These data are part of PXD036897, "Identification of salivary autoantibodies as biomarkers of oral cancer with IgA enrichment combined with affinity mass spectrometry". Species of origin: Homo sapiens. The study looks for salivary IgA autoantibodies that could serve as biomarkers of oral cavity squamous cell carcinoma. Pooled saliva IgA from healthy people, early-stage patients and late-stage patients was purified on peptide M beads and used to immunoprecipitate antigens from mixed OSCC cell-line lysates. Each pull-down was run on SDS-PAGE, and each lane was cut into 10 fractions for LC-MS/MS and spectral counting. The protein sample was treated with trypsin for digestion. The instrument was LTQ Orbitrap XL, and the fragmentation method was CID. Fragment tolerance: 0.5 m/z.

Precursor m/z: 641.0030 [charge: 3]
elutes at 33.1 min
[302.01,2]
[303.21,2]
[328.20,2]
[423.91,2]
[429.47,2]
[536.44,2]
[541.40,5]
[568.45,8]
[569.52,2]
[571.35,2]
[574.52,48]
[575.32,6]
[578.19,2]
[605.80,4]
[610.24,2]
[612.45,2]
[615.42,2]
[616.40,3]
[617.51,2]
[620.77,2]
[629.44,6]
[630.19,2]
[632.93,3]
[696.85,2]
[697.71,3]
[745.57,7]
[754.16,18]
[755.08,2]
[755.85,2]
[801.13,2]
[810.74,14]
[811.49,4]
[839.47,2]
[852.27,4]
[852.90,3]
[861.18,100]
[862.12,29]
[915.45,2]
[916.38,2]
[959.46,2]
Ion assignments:
  616.40 y(5)+
  423.91 y(7)++ +TE
  696.85 y(11)++
  754.16 y(12)++ +N
  810.74 y(13)++ +I
  861.18 y(14)++ +T
  574.52 y(14)+++
  302.01 b(3)+ +TVT
  568.45 y(14)-H2O+++
Putative peptide: TVTINC(pam)PFKTENAQKR
Conf.: 0.80
Measured neutral mass: 1919.987 Da